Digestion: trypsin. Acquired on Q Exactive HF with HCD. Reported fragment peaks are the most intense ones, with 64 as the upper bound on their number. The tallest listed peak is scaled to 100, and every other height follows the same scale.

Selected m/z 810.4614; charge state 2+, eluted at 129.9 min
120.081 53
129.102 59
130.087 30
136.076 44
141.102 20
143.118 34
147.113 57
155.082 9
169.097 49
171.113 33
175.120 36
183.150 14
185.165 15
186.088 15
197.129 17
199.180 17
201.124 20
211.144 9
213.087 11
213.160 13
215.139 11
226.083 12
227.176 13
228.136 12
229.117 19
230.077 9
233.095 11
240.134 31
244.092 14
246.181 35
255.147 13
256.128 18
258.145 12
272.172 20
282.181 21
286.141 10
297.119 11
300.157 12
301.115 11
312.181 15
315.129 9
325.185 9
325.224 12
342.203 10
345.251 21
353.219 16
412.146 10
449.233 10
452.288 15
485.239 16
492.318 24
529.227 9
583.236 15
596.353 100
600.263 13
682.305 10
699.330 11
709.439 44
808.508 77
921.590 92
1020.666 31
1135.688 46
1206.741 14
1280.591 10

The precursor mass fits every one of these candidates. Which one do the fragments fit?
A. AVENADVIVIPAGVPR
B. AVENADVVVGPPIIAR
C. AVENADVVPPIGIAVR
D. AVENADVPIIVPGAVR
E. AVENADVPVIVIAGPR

Final answer: A, AVENADVIVIPAGVPR. Totals of matched b and y ions: 14 for A, 10 for B, 10 for C, 10 for D and 11 for E.

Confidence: 0.99
Matched peaks: 596.353 y(6); 921.590 y(9); 808.508 y(8); 169.097 internal-PA; 1135.688 y(11); 709.439 y(7); 175.120 y(1); 143.118 a(2); 171.113 b(2); 1020.666 y(10); 282.181 internal-IPA; 272.172 y(2); 141.102 internal-PA-CO; 201.124 internal-VE-CO; 229.117 internal-VE; 197.129 internal-VP; 485.239 b(5); 583.236 b(6)-NH3; 186.088 internal-NA; 185.165 internal-VI-CO; 183.150 internal-IP-CO; 244.092 internal-EN; 1206.741 y(12); 213.160 internal-VI; 600.263 b(6); 255.147 y(2)-NH3; 226.083 internal-EN-H2O; 228.136 internal-AGV; 300.157 b(3); 301.115 internal-NAD; 699.330 b(7); 297.119 internal-ENA-H2O; 682.305 b(7)-NH3; 286.141 internal-ADV; 211.144 internal-IP; 315.129 internal-ENA